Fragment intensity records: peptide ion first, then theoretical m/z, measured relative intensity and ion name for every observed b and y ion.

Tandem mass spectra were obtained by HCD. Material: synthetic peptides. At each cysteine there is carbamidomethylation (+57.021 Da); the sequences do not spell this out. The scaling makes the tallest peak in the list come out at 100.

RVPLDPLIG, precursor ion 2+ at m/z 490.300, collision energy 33
189.1234	20	y2
256.1768	3	b2
291.1739	2	b5++
339.7003	24	b6++
399.2602	1	y4
466.3136	5	b4
581.3406	84	b5
678.3933	28	b6
791.4774	100	b7

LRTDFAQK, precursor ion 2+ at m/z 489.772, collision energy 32
147.1128	35	y1
270.1924	7	b2
275.1714	9	y2
346.2085	6	y3
352.6899	6	b6++
371.2401	6	b3
486.2671	59	b4
493.2769	9	y4
633.3355	68	b5
704.3726	100	b6
709.3515	6	y6
832.4312	61	b7

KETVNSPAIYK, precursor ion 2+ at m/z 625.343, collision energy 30
147.1128	36	y1
258.1448	23	b2
310.1761	86	y2
359.1925	9	b3
423.2602	9	y3
458.2609	9	b4
591.3501	32	y5
659.3359	9	b6
678.3821	23	y6
792.4250	50	y7
827.4258	41	b8
891.4935	27	y8
940.5098	59	b9
992.5411	100	y9
1103.5731	23	b10
1121.5837	64	y10

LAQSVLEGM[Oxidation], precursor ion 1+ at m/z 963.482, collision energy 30
166.0532	24	y1
185.1284	20	b2
223.0747	91	y2
313.1870	73	b3
352.1173	31	y3
400.2191	65	b4
465.2014	100	y4
499.2875	64	b5
564.2698	23	y5
612.3715	32	b6
779.3604	19	y7